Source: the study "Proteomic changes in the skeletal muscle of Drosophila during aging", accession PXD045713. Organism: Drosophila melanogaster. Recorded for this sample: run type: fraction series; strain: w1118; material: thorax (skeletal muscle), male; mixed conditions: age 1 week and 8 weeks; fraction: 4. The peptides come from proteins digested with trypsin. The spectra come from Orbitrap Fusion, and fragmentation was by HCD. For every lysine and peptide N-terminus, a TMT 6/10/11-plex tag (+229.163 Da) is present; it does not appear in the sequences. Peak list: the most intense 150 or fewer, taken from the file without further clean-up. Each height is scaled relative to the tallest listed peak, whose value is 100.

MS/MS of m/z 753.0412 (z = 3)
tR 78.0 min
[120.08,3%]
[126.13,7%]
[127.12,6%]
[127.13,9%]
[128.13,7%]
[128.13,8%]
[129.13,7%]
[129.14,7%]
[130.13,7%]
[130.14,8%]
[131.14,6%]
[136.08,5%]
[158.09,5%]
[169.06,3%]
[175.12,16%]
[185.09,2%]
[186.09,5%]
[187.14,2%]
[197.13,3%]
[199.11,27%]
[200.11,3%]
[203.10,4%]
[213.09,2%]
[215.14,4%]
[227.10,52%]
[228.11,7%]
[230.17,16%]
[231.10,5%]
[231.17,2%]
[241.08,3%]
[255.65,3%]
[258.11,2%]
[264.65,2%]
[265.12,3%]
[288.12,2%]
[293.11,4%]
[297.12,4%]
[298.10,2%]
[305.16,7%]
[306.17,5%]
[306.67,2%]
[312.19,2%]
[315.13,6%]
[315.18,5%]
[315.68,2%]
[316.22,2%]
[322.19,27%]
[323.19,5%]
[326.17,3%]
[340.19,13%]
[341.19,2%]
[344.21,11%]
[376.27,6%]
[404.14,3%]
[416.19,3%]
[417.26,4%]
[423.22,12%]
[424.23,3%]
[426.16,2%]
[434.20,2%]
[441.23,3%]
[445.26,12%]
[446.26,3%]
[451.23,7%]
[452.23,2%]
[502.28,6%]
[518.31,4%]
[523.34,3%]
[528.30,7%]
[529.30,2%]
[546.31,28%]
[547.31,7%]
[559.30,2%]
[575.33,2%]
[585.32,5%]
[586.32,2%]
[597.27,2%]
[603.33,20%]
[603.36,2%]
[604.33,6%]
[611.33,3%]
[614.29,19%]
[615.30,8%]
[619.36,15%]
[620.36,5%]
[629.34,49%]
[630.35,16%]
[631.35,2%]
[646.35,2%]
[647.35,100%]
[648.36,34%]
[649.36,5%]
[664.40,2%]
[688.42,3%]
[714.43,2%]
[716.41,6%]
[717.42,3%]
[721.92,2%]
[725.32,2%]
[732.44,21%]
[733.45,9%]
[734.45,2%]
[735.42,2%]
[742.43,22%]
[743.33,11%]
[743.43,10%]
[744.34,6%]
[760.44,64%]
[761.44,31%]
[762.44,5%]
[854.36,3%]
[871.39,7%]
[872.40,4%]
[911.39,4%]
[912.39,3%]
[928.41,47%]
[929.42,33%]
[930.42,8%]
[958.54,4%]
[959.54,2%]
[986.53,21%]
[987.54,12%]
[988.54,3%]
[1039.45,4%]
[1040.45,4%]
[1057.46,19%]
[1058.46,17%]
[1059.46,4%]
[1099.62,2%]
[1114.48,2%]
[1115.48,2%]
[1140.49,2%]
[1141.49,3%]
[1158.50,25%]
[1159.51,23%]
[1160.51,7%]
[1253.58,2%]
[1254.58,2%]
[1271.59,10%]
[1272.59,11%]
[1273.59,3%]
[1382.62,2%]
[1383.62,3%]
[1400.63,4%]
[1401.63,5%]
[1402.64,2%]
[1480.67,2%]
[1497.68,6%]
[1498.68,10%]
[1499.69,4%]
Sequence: NTTTIPELTEGQEYEFR [99%]
Mods: only the fixed ones
Formula: C96[13C]4H154N23[15N]O35
Calculated mass: 2256.1113 Da
Error: -4.2 ppm
Matched intensity: 90%
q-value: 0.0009
Observed mass: 2256.102 Da
Order not shown by the fragments: none
Assigned peaks: 120.08 immonium F; 126.13 tag reporter; 127.12 tag reporter; 127.13 tag reporter; 128.13 tag reporter; 128.13 tag reporter; 129.13 tag reporter; 129.14 tag reporter; 130.13 tag reporter; 130.14 tag reporter; 131.14 tag reporter; 136.08 immonium Y; 158.09 y1-17; 175.12 y1; 185.09 internal TT-18; 186.09 internal GQ; 187.14 internal TI-28; 197.13 internal TI-18; 199.11 internal PE-28; 200.11 internal PE-28+i; 203.10 internal TT; 213.09 internal TE-18; 215.14 internal TI; 227.10 internal PE; 228.11 internal PE+i; 230.17 tag ion; 231.10 internal TE; 231.17 tag ion+i; 258.11 internal QE; 265.12 internal EY-28; 288.12 internal TEG; 293.11 internal EY; 297.12 internal EGQ-18; 305.16 y2-17; 312.19 internal TIP; 315.13 internal EGQ; 316.22 a1; 322.19 y2; 323.19 y2+i; 340.19 internal IPE; 341.19 internal IPE+i; 344.21 b1; 417.26 a2; 434.20 y3-17; 441.23 internal TIPE; 445.26 b2; 446.26 b2+i; 451.23 y3; 452.23 y3+i; 518.31 a3; 528.30 b3-18; 529.30 b3-18+i; 546.31 b3; 547.31 b3+i; 597.27 y4-17; 614.29 y4; 615.30 y4+i; 619.36 a4; 620.36 a4+i; 629.34 b4-18; 630.35 b4-18+i; 631.35 b4-18+2i; 647.35 b4; 648.36 b4+i; 649.36 b4+2i; 725.32 y5-18; 732.44 a5; 733.45 a5+i; 734.45 a5+2i; 742.43 b5-18; 743.33 y5; 743.43 b5-18+i; 744.34 y5+i; 760.44 b5; 761.44 b5+i; 762.44 b5+2i; 854.36 y6-17; 871.39 y6; 872.40 y6+i; 911.39 y7-17; 912.39 y7-17+i; 928.41 y7; 929.42 y7+i; 930.42 y7+2i; 958.54 a7; 959.54 a7+i; 986.53 b7; 987.54 b7+i; 988.54 b7+2i; 1039.45 y8-18; 1040.45 y8-18+i; 1057.46 y8; 1058.46 y8+i; 1059.46 y8+2i; 1099.62 b8; 1140.49 y9-18; 1141.49 y9-17; 1158.50 y9; 1159.51 y9+i; 1160.51 y9+2i; 1253.58 y10-18; 1254.58 y10-18+i; 1271.59 y10; 1272.59 y10+i; 1273.59 y10+2i; 1382.62 y11-18; 1383.62 y11-18+i; 1400.63 y11; 1401.63 y11+i; 1402.64 y11+2i; 1497.68 y12; 1498.68 y12+i; 1499.69 y12+2i